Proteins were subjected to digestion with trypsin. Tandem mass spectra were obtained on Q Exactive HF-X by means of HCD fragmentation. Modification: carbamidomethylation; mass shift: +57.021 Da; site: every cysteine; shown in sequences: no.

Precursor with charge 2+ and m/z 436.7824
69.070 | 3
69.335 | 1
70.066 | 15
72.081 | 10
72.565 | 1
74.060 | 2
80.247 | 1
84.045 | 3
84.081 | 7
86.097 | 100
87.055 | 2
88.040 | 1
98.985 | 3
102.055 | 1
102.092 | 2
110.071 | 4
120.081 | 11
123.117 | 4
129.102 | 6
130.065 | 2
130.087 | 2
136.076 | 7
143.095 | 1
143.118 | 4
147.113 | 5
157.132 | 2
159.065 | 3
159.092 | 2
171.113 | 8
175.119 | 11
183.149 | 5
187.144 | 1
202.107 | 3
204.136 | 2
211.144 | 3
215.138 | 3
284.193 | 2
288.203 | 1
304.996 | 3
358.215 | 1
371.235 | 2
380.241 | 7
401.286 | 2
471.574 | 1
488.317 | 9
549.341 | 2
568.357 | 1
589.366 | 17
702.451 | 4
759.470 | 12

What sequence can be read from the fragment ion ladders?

Neutral mass 871.550 Da (precursor m/z 436.7824, 2+).

Beginning at water plus a proton (19.018), read the y ions from the C-terminus:
y1 175.119: +156.101 = R
y2 288.203: +113.084 = L/I
y3 401.286: +113.083 = L/I
y4 488.317: +87.031 = S
y5 589.366: +101.049 = T
y6 702.451: +113.085 = L/I
y7 759.470: +57.019 = G
Intact peptide (MH+) less the final y ion: 113.09 = L/I

b series, N-terminal end first, starting from the mass of a proton (1.007):
b2 171.113: +170.106 = tentatively A + V, or G + L/I, order unknown
b3 284.193: +113.080 = L/I

With a calculated mass of 871.549 Da, LGLTSLIR is the matched peptide. Note that the steps do not separate L from I.

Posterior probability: 99%
Fragment ions:
m/z 175.12: y1
m/z 288.20: y2
m/z 401.29: y3
m/z 488.32: y4
m/z 589.37: y5
m/z 702.45: y6
m/z 759.47: y7
m/z 380.24: y7++
m/z 171.11: b2
m/z 284.19: b3
m/z 371.24: y7-H2O++
m/z 143.12: a2
m/z 187.14: int(LT-CO)
m/z 215.14: int(LT)
m/z 74.06: immonium T
m/z 86.10: immonium L/I